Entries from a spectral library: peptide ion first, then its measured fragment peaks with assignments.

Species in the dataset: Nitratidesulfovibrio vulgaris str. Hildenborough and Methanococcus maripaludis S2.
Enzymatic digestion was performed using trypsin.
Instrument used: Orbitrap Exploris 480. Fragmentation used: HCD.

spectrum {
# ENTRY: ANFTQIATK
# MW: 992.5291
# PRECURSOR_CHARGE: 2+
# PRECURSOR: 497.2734
| mz | RA | Ion |
| :-: | :-: | :-: |
| 101.071 | 7 | Q immonium |
| 120.081 | 44 | F immonium |
| 129.102 | 33 | y1-H2O |
| 130.087 | 10 | y1-NH3 |
| 136.076 | 9 |  |
| 141.066 | 31 |  |
| 147.113 | 23 | y1 |
| 158.093 | 13 | a2 |
| 169.061 | 40 | b2-NH3 |
| 186.088 | 78 | b2 |
| 199.181 | 8 |  |
| 230.114 | 10 | internal-TQ |
| 234.124 | 17 |  |
| 248.161 | 23 | y2 |
| 249.124 | 7 | internal-FT |
| 288.134 | 16 |  |
| 316.130 | 9 | b3-NH3 |
| 318.145 | 11 |  |
| 319.199 | 44 | y3 |
| 333.157 | 8 | b3 |
| 343.197 | 7 | internal-TQI |
| 377.183 | 10 | internal-FTQ |
| 389.183 | 17 |  |
| 399.167 | 10 |  |
| 414.233 | 7 | internal-TQIA |
| 417.178 | 12 | b4-NH3 |
| 432.282 | 30 | y4 |
| 479.754 | 15 |  |
| 542.333 | 14 | y5-H2O |
| 543.315 | 26 | y5-NH3 |
| 560.342 | 52 | y5 |
| 643.380 | 7 | y6-H2O |
| 661.389 | 100 | y6 |
| 766.375 | 10 |  |
| 790.447 | 13 | y7-H2O |
| 808.459 | 94 | y7 |
| 818.446 | 10 |  |
| 905.481 | 10 | y8-NH3 |
| 922.501 | 10 | y8 |
| 933.477 | 7 |  |
}
Chance of being right: 0.99

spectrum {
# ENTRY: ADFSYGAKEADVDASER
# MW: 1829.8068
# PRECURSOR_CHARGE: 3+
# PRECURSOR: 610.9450
| mz | RA | Ion |
| :-: | :-: | :-: |
| 104.053 | 7 |  |
| 120.081 | 38 | F immonium |
| 129.103 | 100 |  |
| 136.076 | 7 | Y immonium |
| 141.066 | 7 |  |
| 159.077 | 7 | a2 |
| 175.119 | 11 | y1 |
| 187.072 | 8 | b2 |
| 189.088 | 8 |  |
| 217.082 | 10 |  |
| 260.143 | 9 |  |
| 311.173 | 7 |  |
| 402.163 | 6 |  |
| 462.233 | 16 | y4 |
| 480.782 | 19 |  |
| 515.264 | 6 |  |
| 515.770 | 6 |  |
| 516.273 | 8 |  |
| 537.308 | 7 |  |
| 546.309 | 7 |  |
| 554.263 | 7 |  |
| 560.269 | 7 | y10²⁺ |
| 577.258 | 22 | y5 |
| 601.813 | 16 |  |
| 624.300 | 12 | y12²⁺ |
| 636.312 | 15 |  |
| 650.390 | 7 |  |
| 676.327 | 10 | y6 |
| 705.831 | 17 | y13²⁺ |
| 707.349 | 37 |  |
| 749.337 | 20 |  |
| 791.356 | 9 | y7 |
| 820.434 | 21 |  |
| 822.884 | 13 | y15²⁺ |
| 862.394 | 14 | y8 |
| 960.557 | 43 |  |
| 978.427 | 13 |  |
| 979.429 | 16 |  |
| 991.436 | 16 | y9 |
| 1005.515 | 13 |  |
}
Chance of being right: 0.99